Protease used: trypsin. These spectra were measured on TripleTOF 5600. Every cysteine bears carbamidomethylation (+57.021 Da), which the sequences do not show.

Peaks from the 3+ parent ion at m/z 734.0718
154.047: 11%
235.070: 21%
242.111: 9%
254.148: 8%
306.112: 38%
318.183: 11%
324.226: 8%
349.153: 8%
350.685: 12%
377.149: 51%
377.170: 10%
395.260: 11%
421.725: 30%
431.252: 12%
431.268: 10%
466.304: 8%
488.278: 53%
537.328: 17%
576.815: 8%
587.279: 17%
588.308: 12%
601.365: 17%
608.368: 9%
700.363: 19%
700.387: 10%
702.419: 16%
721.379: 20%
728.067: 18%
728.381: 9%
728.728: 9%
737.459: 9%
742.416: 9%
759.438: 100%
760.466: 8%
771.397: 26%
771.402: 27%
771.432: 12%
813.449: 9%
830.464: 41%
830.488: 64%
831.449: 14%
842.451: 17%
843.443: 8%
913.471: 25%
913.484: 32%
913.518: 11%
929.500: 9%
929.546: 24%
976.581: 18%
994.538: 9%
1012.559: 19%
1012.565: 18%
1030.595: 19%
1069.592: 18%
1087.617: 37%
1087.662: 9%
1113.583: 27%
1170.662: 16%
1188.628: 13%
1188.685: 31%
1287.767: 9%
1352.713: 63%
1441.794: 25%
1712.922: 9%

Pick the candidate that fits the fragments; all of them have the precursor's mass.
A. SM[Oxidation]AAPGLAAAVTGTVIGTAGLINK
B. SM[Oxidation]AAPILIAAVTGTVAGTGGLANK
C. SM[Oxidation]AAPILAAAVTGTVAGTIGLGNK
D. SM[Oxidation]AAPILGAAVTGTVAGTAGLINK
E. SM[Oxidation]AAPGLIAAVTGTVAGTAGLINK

Option C. Compare the matched b and y ions: 3 for A, 6 for B, 22 for C, 5 for D and 3 for E.

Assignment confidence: 0.99
Fragment ions: {"y3": 318.183, "y4": 431.268, "y5": 488.278, "y6": 601.365, "y7": 702.419, "y8": 759.438, "y9": 830.464, "y10": 929.546, "y11": 1030.595, "y12": 1087.617, "b2": 235.070, "b3": 306.112, "b4": 377.149, "b6": 587.279, "b7": 700.363, "b8": 771.402, "b9": 842.451, "b10": 913.484, "b11": 1012.559, "b12": 1113.583, "b16": 1441.794, "b19": 1712.922, "y8-NH3": 742.416, "y9-NH3": 813.449, "y11-H2O": 1012.565, "y12-H2O": 1069.592, "y13-H2O": 1170.662, "b11-H2O": 994.538, "b15-H2O": 1352.713, "a4": 349.153, "precursor-H2O(3+)": 728.067, "PIL internal": 324.226, "PILAA internal": 466.304}